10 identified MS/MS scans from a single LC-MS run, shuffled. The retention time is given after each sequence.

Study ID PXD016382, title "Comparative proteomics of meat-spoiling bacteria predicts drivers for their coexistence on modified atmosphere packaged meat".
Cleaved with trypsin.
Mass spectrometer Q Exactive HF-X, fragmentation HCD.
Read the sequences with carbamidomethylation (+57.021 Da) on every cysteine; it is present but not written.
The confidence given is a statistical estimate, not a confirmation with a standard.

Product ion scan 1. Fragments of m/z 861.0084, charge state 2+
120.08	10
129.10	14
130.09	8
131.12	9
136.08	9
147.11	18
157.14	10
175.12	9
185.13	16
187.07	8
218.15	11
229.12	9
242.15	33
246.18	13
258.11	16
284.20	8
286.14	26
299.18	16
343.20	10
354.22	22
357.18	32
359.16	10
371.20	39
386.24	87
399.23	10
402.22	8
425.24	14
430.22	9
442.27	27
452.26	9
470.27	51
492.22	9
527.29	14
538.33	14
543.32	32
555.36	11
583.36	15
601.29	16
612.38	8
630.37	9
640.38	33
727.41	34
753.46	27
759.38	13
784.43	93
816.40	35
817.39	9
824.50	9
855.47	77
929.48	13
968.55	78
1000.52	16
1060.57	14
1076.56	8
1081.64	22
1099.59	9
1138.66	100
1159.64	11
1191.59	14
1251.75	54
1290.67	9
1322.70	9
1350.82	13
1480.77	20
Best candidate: LAGEVIGIIAGPSPAEVK
How sure: 0.99
Peaks accounted for:
120.08	10	unknown
129.10	14	y1-18
130.09	8	y1-17
131.12	9	unknown
136.08	9	unknown
147.11	18	y1
157.14	10	a2
175.12	9	unknown
185.13	16	b2
187.07	8	int(GE)
218.15	11	unknown
229.12	9	int(EV)
242.15	33	b3
246.18	13	y2
258.11	16	int(AGE)
284.20	8	int(IGI)
286.14	26	int(GEV)
299.18	16	unknown
343.20	10	a4
354.22	22	unknown
357.18	32	int(AGEV)
359.16	10	unknown
371.20	39	b4
386.24	87	unknown
399.23	10	int(GEVI)
402.22	8	unknown
425.24	14	unknown
430.22	9	unknown
442.27	27	a5
452.26	9	b5-18
470.27	51	b5
492.22	9	unknown
527.29	14	unknown
538.33	14	unknown
543.32	32	y5
555.36	11	unknown
583.36	15	unknown
601.29	16	unknown
612.38	8	a7
630.37	9	unknown
640.38	33	b7
727.41	34	y7
753.46	27	b8
759.38	13	unknown
784.43	93	y8
816.40	35	unknown
817.39	9	unknown
824.50	9	unknown
855.47	77	y9
929.48	13	unknown
968.55	78	y10
1000.52	16	unknown
1060.57	14	unknown
1076.56	8	unknown
1081.64	22	y11
1099.59	9	unknown
1138.66	100	y12
1159.64	11	unknown
1191.59	14	unknown
1251.75	54	y13
1290.67	9	unknown
1322.70	9	unknown
1350.82	13	y14
1480.77	20	unknown
Probably co-isolated: AGLGMVDGM[Oxidation]LEMIPAAK/2 at m/z 860.44, with 218.15 y2; 299.18 b4; 386.24 y4; 430.22 b5; 630.37 y6; 1076.56 y10; 1191.59 y11; 1290.67 y12
Recorded at 55.2 min

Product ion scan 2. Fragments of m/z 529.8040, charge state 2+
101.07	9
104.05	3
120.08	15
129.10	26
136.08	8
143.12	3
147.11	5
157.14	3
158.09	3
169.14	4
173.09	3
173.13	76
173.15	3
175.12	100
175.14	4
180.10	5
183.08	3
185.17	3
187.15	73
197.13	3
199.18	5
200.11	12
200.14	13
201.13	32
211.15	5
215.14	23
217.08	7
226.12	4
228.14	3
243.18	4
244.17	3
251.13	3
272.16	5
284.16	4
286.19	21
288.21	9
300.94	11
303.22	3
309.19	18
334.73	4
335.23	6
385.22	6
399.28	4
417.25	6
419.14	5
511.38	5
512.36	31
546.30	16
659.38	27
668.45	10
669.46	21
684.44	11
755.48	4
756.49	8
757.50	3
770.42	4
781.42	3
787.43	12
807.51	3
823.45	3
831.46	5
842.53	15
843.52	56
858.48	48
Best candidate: SIAQLEELR
How sure: 0.99
Peaks accounted for:
101.07	9	immonium Q
104.05	3	unknown
120.08	15	unknown
129.10	26	unknown
136.08	8	unknown
143.12	3	unknown
147.11	5	unknown
157.14	3	unknown
158.09	3	y1-17
169.14	4	unknown
173.09	3	unknown
173.13	76	a2
173.15	3	unknown
175.12	100	y1
175.14	4	unknown
180.10	5	unknown
183.08	3	unknown
185.17	3	unknown
187.15	73	unknown
197.13	3	unknown
199.18	5	unknown
200.11	12	int(AQ)
200.14	13	unknown
201.13	32	b2
211.15	5	unknown
215.14	23	unknown
217.08	7	unknown
226.12	4	unknown
228.14	3	unknown
243.18	4	unknown
244.17	3	a3
251.13	3	unknown
272.16	5	b3
284.16	4	unknown
286.19	21	unknown
288.21	9	y2
300.94	11	unknown
303.22	3	unknown
309.19	18	unknown
334.73	4	unknown
335.23	6	unknown
385.22	6	y6-18^2+
399.28	4	unknown
417.25	6	y3
419.14	5	unknown
511.38	5	unknown
512.36	31	unknown
546.30	16	y4
659.38	27	y5
668.45	10	unknown
669.46	21	unknown
684.44	11	unknown
755.48	4	unknown
756.49	8	unknown
757.50	3	unknown
770.42	4	y6-17
781.42	3	unknown
787.43	12	y6
807.51	3	unknown
823.45	3	unknown
831.46	5	unknown
842.53	15	unknown
843.52	56	unknown
858.48	48	y7
Recorded at 46.0 min

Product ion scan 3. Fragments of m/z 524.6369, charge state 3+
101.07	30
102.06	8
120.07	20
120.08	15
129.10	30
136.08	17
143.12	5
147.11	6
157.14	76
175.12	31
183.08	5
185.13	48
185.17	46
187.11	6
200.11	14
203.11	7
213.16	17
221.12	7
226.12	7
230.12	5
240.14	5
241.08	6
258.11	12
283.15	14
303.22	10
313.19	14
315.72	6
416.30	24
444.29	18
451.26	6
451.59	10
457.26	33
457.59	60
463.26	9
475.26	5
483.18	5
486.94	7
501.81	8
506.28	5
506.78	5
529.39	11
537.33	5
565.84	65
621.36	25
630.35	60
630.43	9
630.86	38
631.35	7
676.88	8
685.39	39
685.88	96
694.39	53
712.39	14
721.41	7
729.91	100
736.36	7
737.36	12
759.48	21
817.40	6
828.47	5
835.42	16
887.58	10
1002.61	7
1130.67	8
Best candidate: LAQEGADKETILKR
How sure: 0.99
Peaks accounted for:
101.07	30	immonium Q
102.06	8	immonium E
120.07	20	unknown
120.08	15	unknown
129.10	30	unknown
136.08	17	unknown
143.12	5	unknown
147.11	6	unknown
157.14	76	a2
175.12	31	y1
183.08	5	unknown
185.13	48	b2
185.17	46	unknown
187.11	6	unknown
200.11	14	int(AQ)
203.11	7	unknown
213.16	17	unknown
221.12	7	unknown
226.12	7	unknown
230.12	5	int(QE-28)
240.14	5	unknown
241.08	6	unknown
258.11	12	int(QE)
283.15	14	unknown
303.22	10	y2
313.19	14	b3
315.72	6	y5^2+
416.30	24	y3
444.29	18	y7^2+
451.26	6	unknown
451.59	10	unknown
457.26	33	unknown
457.59	60	unknown
463.26	9	y12^3+
475.26	5	unknown
483.18	5	unknown
486.94	7	y13^3+
501.81	8	y8^2+
506.28	5	unknown
506.78	5	unknown
529.39	11	y4
537.33	5	y9^2+
565.84	65	y10^2+
621.36	25	y11-18^2+
630.35	60	unknown
630.43	9	unknown
630.86	38	unknown
631.35	7	unknown
676.88	8	unknown
685.39	39	y12-18^2+
685.88	96	y12-17^2+
694.39	53	y12^2+
712.39	14	unknown
721.41	7	unknown
729.91	100	y13^2+
736.36	7	unknown
737.36	12	unknown
759.48	21	y6
817.40	6	unknown
828.47	5	unknown
835.42	16	unknown
887.58	10	y7
1002.61	7	y8
1130.67	8	y10
Recorded at 30.2 min

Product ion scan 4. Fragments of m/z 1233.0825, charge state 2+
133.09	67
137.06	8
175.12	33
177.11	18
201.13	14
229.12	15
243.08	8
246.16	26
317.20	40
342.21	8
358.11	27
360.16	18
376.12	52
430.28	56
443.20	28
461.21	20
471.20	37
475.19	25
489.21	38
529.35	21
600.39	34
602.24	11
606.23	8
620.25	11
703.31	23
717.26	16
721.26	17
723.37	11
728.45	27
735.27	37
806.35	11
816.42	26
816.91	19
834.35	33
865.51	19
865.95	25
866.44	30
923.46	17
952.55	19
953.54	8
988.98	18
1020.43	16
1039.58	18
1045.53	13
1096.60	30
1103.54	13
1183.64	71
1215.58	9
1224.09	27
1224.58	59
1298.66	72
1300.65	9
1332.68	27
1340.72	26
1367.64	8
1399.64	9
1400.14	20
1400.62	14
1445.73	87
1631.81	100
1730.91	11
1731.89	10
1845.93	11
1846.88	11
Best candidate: EMDIMDVWFDSGSSHQAVLAAR
How sure: 0.99
Peaks accounted for:
133.09	67	unknown
137.06	8	unknown
175.12	33	y1
177.11	18	unknown
201.13	14	int(DI-28)
229.12	15	int(DI)
243.08	8	b2-18
246.16	26	y2
317.20	40	y3
342.21	8	unknown
358.11	27	b3-18
360.16	18	int(MDI)
376.12	52	b3
430.28	56	y4
443.20	28	unknown
461.21	20	a4
471.20	37	b4-18
475.19	25	int(DIMD)
489.21	38	b4
529.35	21	y5
600.39	34	y6
602.24	11	b5-18
606.23	8	unknown
620.25	11	b5
703.31	23	unknown
717.26	16	unknown
721.26	17	unknown
723.37	11	y14^2+
728.45	27	y7
735.27	37	b6
806.35	11	a7
816.42	26	unknown
816.91	19	unknown
834.35	33	b7
865.51	19	y8
865.95	25	y16^2+
866.44	30	y16^2+ isotope
923.46	17	y17^2+
952.55	19	y9
953.54	8	unknown
988.98	18	y18^2+
1020.43	16	b8
1039.58	18	y10
1045.53	13	y19^2+
1096.60	30	y11
1103.54	13	unknown
1183.64	71	y12
1215.58	9	unknown
1224.09	27	precursor-18^2+
1224.58	59	precursor-17^2+
1298.66	72	y13
1300.65	9	unknown
1332.68	27	unknown
1340.72	26	unknown
1367.64	8	unknown
1399.64	9	unknown
1400.14	20	unknown
1400.62	14	unknown
1445.73	87	y14
1631.81	100	y15
1730.91	11	unknown
1731.89	10	unknown
1845.93	11	unknown
1846.88	11	unknown
Recorded at 60.6 min

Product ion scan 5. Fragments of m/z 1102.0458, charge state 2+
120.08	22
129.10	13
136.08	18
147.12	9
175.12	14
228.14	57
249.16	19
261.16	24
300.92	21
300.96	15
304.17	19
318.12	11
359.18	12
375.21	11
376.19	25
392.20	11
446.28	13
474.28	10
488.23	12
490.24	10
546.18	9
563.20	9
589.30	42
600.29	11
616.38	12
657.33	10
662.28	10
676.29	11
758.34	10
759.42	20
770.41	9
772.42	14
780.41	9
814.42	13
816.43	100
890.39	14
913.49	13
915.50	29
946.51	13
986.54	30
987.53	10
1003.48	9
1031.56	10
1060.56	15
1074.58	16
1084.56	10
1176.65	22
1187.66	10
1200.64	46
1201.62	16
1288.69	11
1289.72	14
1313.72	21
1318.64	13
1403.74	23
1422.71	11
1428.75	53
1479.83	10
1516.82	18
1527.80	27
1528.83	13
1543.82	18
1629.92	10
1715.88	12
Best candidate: INMEGMVDLVDAVGGINVDNK
How sure: 0.90
Peaks accounted for:
120.08	22	unknown
129.10	13	y1-18
136.08	18	unknown
147.12	9	y1
175.12	14	unknown
228.14	57	b2
249.16	19	unknown
261.16	24	y2
300.92	21	unknown
300.96	15	unknown
304.17	19	unknown
318.12	11	int(MEG)
359.18	12	b3
375.21	11	unknown
376.19	25	y3
392.20	11	unknown
446.28	13	unknown
474.28	10	unknown
488.23	12	b4
490.24	10	unknown
546.18	9	unknown
563.20	9	unknown
589.30	42	y5
600.29	11	unknown
616.38	12	unknown
657.33	10	unknown
662.28	10	unknown
676.29	11	b6
758.34	10	b7-17
759.42	20	y7
770.41	9	unknown
772.42	14	unknown
780.41	9	unknown
814.42	13	unknown
816.43	100	y8
890.39	14	b8
913.49	13	unknown
915.50	29	y9
946.51	13	unknown
986.54	30	y10
987.53	10	unknown
1003.48	9	b9
1031.56	10	unknown
1060.56	15	unknown
1074.58	16	unknown
1084.56	10	unknown
1176.65	22	unknown
1187.66	10	unknown
1200.64	46	y12
1201.62	16	unknown
1288.69	11	unknown
1289.72	14	unknown
1313.72	21	y13
1318.64	13	unknown
1403.74	23	unknown
1422.71	11	unknown
1428.75	53	y14
1479.83	10	unknown
1516.82	18	unknown
1527.80	27	unknown
1528.83	13	unknown
1543.82	18	unknown
1629.92	10	unknown
1715.88	12	y17
Probably co-isolated: VFGGLTLLDTLQSQDGISALR/2 at m/z 1102.61, with 175.12 y1; 304.17 b3; 446.28 y4; 616.38 y6; 946.51 y9; 1074.58 y10; 1187.66 y11; 1403.74 y13; 1516.82 y14
Recorded at 65.7 min

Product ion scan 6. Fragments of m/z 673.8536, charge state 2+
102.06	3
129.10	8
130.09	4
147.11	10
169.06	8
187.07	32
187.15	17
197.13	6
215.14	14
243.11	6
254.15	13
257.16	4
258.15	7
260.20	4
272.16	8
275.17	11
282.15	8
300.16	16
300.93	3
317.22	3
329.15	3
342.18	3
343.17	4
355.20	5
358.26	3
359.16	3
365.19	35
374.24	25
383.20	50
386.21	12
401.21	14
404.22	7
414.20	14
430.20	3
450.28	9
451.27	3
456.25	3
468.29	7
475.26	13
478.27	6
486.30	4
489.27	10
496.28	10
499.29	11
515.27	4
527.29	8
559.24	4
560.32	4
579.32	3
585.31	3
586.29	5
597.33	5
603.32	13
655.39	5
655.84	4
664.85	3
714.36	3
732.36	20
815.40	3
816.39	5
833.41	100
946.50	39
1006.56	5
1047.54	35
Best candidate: EGLTITEQAEQK
How sure: 0.99
Peaks accounted for:
102.06	3	a1
129.10	8	y1-18
130.09	4	y1-17
147.11	10	y1
169.06	8	b2-18
187.07	32	b2
187.15	17	int(LT-28)
197.13	6	int(LT-18)
215.14	14	int(LT)
243.11	6	unknown
254.15	13	unknown
257.16	4	y2-18
258.15	7	y2-17
260.20	4	unknown
272.16	8	a3
275.17	11	y2
282.15	8	b3-18
300.16	16	b3
300.93	3	unknown
317.22	3	unknown
329.15	3	int(EQA)
342.18	3	unknown
343.17	4	unknown
355.20	5	unknown
358.26	3	unknown
359.16	3	int(TEQ)
365.19	35	unknown
374.24	25	unknown
383.20	50	b4-18
386.21	12	y3-18
401.21	14	b4
404.22	7	y3
414.20	14	unknown
430.20	3	int(TEQA)
450.28	9	unknown
451.27	3	unknown
456.25	3	unknown
468.29	7	unknown
475.26	13	y4
478.27	6	unknown
486.30	4	unknown
489.27	10	unknown
496.28	10	b5-18
499.29	11	unknown
515.27	4	y9-18^2+
527.29	8	unknown
559.24	4	unknown
560.32	4	unknown
579.32	3	unknown
585.31	3	y5-18
586.29	5	y5-17
597.33	5	b6-18
603.32	13	y5
655.39	5	unknown
655.84	4	unknown
664.85	3	precursor-18^2+
714.36	3	y6-18
732.36	20	y6
815.40	3	y7-18
816.39	5	y7-17
833.41	100	y7
946.50	39	y8
1006.56	5	unknown
1047.54	35	y9
Recorded at 37.8 min

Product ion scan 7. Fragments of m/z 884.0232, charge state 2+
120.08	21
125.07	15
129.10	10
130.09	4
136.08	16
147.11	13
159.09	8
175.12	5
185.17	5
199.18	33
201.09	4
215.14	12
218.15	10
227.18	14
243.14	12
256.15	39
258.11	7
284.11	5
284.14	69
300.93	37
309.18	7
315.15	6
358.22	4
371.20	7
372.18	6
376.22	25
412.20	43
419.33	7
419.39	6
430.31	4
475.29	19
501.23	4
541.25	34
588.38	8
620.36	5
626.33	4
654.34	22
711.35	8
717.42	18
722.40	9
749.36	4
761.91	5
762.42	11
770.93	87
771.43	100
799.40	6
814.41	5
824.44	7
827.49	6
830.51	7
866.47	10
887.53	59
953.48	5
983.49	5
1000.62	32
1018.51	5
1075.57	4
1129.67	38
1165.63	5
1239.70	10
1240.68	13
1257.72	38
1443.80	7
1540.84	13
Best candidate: LIPWQELGIEIVGTAK
How sure: 0.90
Peaks accounted for:
120.08	21	unknown
125.07	15	unknown
129.10	10	y1-18
130.09	4	y1-17
136.08	16	unknown
147.11	13	y1
159.09	8	immonium W
175.12	5	unknown
185.17	5	unknown
199.18	33	a2
201.09	4	unknown
215.14	12	int(EL-28)
218.15	10	y2
227.18	14	b2
243.14	12	int(EL)
256.15	39	int(PW-28)
258.11	7	int(QE)
284.11	5	unknown
284.14	69	int(PW)
300.93	37	unknown
309.18	7	unknown
315.15	6	int(WQ)
358.22	4	unknown
371.20	7	int(QEL)
372.18	6	unknown
376.22	25	y4
412.20	43	int(PWQ)
419.33	7	unknown
419.39	6	unknown
430.31	4	unknown
475.29	19	y5
501.23	4	unknown
541.25	34	int(PWQE)
588.38	8	y6
620.36	5	unknown
626.33	4	unknown
654.34	22	int(PWQEL)
711.35	8	unknown
717.42	18	y7
722.40	9	y13^2+
749.36	4	unknown
761.91	5	unknown
762.42	11	y14-17^2+
770.93	87	y14^2+
771.43	100	y14^2+ isotope
799.40	6	unknown
814.41	5	unknown
824.44	7	unknown
827.49	6	unknown
830.51	7	y8
866.47	10	unknown
887.53	59	y9
953.48	5	unknown
983.49	5	unknown
1000.62	32	y10
1018.51	5	unknown
1075.57	4	unknown
1129.67	38	y11
1165.63	5	unknown
1239.70	10	unknown
1240.68	13	y12-17
1257.72	38	y12
1443.80	7	y13
1540.84	13	unknown
Recorded at 65.1 min

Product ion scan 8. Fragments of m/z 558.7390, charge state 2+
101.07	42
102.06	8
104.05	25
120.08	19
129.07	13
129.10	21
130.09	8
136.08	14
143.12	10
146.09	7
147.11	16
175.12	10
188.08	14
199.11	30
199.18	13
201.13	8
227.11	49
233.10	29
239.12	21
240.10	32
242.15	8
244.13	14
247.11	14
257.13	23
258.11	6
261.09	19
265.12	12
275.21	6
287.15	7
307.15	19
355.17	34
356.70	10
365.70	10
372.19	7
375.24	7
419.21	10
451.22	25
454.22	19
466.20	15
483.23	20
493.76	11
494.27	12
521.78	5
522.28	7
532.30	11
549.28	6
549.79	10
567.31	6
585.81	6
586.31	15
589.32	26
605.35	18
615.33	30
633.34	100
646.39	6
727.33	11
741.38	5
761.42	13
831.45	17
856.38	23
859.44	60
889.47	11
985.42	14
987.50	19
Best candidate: MEECIFCK
How sure: 0.99
Peaks accounted for:
101.07	42	unknown
102.06	8	immonium E
104.05	25	immonium M
120.08	19	immonium F
129.07	13	unknown
129.10	21	y1-18
130.09	8	y1-17
136.08	14	unknown
143.12	10	unknown
146.09	7	unknown
147.11	16	y1
175.12	10	unknown
188.08	14	unknown
199.11	30	unknown
199.18	13	unknown
201.13	8	unknown
227.11	49	unknown
233.10	29	a2
239.12	21	unknown
240.10	32	unknown
242.15	8	unknown
244.13	14	unknown
247.11	14	unknown
257.13	23	unknown
258.11	6	unknown
261.09	19	b2
265.12	12	unknown
275.21	6	unknown
287.15	7	unknown
307.15	19	y2
355.17	34	unknown
356.70	10	unknown
365.70	10	unknown
372.19	7	unknown
375.24	7	unknown
419.21	10	unknown
451.22	25	unknown
454.22	19	y3
466.20	15	unknown
483.23	20	unknown
493.76	11	unknown
494.27	12	unknown
521.78	5	unknown
522.28	7	unknown
532.30	11	unknown
549.28	6	unknown
549.79	10	unknown
567.31	6	y4
585.81	6	unknown
586.31	15	unknown
589.32	26	unknown
605.35	18	unknown
615.33	30	unknown
633.34	100	unknown
646.39	6	unknown
727.33	11	y5
741.38	5	unknown
761.42	13	unknown
831.45	17	unknown
856.38	23	y6
859.44	60	unknown
889.47	11	unknown
985.42	14	y7
987.50	19	unknown
Recorded at 41.1 min

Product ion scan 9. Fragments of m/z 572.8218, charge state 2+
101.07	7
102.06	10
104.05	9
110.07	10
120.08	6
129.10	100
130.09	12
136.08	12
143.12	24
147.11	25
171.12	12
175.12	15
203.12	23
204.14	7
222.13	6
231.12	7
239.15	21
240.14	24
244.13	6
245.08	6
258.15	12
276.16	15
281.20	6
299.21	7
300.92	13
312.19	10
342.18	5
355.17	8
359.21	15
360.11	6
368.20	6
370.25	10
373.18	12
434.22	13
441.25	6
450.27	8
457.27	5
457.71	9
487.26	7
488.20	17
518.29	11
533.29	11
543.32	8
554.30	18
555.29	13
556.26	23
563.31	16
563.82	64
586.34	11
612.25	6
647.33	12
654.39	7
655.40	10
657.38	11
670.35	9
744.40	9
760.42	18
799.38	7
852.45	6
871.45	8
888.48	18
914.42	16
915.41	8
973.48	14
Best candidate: QKQIELEEK
How sure: 0.99
Peaks accounted for:
101.07	7	a1
102.06	10	immonium E
104.05	9	unknown
110.07	10	unknown
120.08	6	unknown
129.10	100	y1-18
130.09	12	y1-17
136.08	12	unknown
143.12	24	unknown
147.11	25	y1
171.12	12	unknown
175.12	15	unknown
203.12	23	unknown
204.14	7	unknown
222.13	6	unknown
231.12	7	unknown
239.15	21	b2-18
240.14	24	b2-17
244.13	6	unknown
245.08	6	unknown
258.15	12	y2-18
276.16	15	y2
281.20	6	unknown
299.21	7	unknown
300.92	13	unknown
312.19	10	unknown
342.18	5	unknown
355.17	8	unknown
359.21	15	unknown
360.11	6	unknown
368.20	6	b3-17
370.25	10	int(KQI)
373.18	12	unknown
434.22	13	unknown
441.25	6	unknown
450.27	8	unknown
457.27	5	unknown
457.71	9	unknown
487.26	7	unknown
488.20	17	unknown
518.29	11	y4
533.29	11	unknown
543.32	8	unknown
554.30	18	unknown
555.29	13	unknown
556.26	23	unknown
563.31	16	unknown
563.82	64	precursor-18^2+
586.34	11	unknown
612.25	6	unknown
647.33	12	y5
654.39	7	unknown
655.40	10	unknown
657.38	11	unknown
670.35	9	unknown
744.40	9	unknown
760.42	18	y6
799.38	7	unknown
852.45	6	b7-17
871.45	8	y7-17
888.48	18	y7
914.42	16	unknown
915.41	8	unknown
973.48	14	unknown
Recorded at 28.2 min

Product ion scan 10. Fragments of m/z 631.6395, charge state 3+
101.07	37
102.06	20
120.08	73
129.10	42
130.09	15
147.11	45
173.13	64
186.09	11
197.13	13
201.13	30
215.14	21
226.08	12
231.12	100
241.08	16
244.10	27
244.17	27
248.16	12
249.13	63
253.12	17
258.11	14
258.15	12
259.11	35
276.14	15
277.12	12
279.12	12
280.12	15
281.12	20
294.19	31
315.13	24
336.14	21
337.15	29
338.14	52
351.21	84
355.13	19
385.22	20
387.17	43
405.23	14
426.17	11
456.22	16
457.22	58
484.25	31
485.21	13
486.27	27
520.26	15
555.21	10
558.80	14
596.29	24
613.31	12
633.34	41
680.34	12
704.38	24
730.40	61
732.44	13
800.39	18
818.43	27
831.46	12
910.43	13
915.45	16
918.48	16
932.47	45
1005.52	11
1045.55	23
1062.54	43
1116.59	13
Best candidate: EFQENEALNNAFTHTK
How sure: 0.99
Peaks accounted for:
101.07	37	immonium Q
102.06	20	a1
120.08	73	immonium F
129.10	42	y1-18
130.09	15	y1-17
147.11	45	y1
173.13	64	unknown
186.09	11	unknown
197.13	13	unknown
201.13	30	unknown
215.14	21	unknown
226.08	12	unknown
231.12	100	unknown
241.08	16	unknown
244.10	27	unknown
244.17	27	unknown
248.16	12	y2
249.13	63	a2
253.12	17	unknown
258.11	14	unknown
258.15	12	unknown
259.11	35	b2-18
276.14	15	unknown
277.12	12	b2
279.12	12	unknown
280.12	15	unknown
281.12	20	unknown
294.19	31	unknown
315.13	24	int(NEA)
336.14	21	unknown
337.15	29	unknown
338.14	52	unknown
351.21	84	unknown
355.13	19	unknown
385.22	20	y3
387.17	43	b3-18
405.23	14	unknown
426.17	11	unknown
456.22	16	unknown
457.22	58	unknown
484.25	31	unknown
485.21	13	unknown
486.27	27	y4
520.26	15	unknown
555.21	10	unknown
558.80	14	y10^2+
596.29	24	unknown
613.31	12	unknown
633.34	41	y5
680.34	12	y12^2+
704.38	24	y6
730.40	61	unknown
732.44	13	unknown
800.39	18	y14-17^2+
818.43	27	y7
831.46	12	unknown
910.43	13	unknown
915.45	16	y8-17
918.48	16	unknown
932.47	45	y8
1005.52	11	unknown
1045.55	23	y9
1062.54	43	unknown
1116.59	13	y10
Recorded at 43.4 min